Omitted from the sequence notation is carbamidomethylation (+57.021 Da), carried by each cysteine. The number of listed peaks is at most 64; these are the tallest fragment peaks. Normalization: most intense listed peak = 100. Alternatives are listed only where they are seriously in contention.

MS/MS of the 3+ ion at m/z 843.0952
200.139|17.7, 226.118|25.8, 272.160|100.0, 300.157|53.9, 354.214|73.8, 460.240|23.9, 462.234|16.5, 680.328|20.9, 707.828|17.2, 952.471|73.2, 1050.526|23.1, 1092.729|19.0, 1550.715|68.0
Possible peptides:
1. [+42.0106]-SGIQPVPGAKPLSMWQQYGPSEK (90%)
Intensity explained: 90%; Bonds covered: 6 of 22; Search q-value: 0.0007; Protein match: Putative tricarboxylate transport protein, mitochondrial (K11H3.3, P34519); Residues: 2-24; Species: Caenorhabditis elegans; Observed mass: 2526.264 Da
Peak annotations:
m/z 200.139: internal AK
m/z 226.118: internal QP
m/z 272.160: a3
m/z 300.157: b3
m/z 354.214: internal PGAK
m/z 460.240: y4
m/z 680.328: y6
m/z 952.471: y17++
m/z 1050.526: y19++
m/z 1550.715: y13

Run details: Species of origin: Caenorhabditis elegans. Sample conditions: material: whole animals, neuronal proteins labelled by TurboID; genotype: pkc-1(nj3) loss of function; pan-neuronal TurboID; time: young adult; extract: streptavidin-enriched proteins, total peptides. Proteins were digested with trypsin. Spectra were acquired by HCD fragmentation; the instrument was Q Exactive HF.